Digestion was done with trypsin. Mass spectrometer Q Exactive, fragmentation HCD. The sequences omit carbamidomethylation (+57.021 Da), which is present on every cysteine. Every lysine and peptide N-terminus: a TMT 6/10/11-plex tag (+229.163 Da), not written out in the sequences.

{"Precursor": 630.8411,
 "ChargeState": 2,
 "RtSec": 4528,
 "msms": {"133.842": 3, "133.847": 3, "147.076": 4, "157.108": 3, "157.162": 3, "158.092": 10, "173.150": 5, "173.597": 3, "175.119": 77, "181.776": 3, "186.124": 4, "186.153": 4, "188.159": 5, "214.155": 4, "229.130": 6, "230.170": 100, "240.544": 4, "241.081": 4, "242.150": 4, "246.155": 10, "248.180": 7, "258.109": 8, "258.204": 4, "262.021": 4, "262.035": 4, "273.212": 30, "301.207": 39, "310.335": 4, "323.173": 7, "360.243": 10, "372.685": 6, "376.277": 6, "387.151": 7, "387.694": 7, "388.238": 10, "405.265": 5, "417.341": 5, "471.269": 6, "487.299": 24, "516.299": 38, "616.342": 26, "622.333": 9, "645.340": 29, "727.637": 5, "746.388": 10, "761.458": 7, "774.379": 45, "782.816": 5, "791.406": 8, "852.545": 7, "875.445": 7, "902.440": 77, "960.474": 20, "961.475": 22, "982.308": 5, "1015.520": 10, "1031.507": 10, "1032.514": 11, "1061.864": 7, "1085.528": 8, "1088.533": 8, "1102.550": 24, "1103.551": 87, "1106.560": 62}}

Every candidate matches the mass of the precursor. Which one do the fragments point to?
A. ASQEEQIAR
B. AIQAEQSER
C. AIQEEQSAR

Answer: A
Matches (b and y ions) = 12 for A, 3 for B and 5 for C.

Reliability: 99%
Assigned peaks: 175.119 y1+, 246.155 y2+, 487.299 y4+, 616.342 y5+, 960.474 y8+, 301.207 b1+, 388.238 b2+, 516.299 b3+, 645.340 b4+, 774.379 b5+, 902.440 b6+, 1015.520 b7+, 157.108 y1-H2O+, 158.092 y1-NH3+, 229.130 y2-NH3+, 273.212 a1+, 360.243 a2+, 746.388 a5+, 622.333 precursor-NH3++, 214.155 internal-QI-CO, 242.150 internal-QI, 258.109 internal-QE, 387.151 internal-QEE, 230.170 tag ion, 961.475 y8+ iso1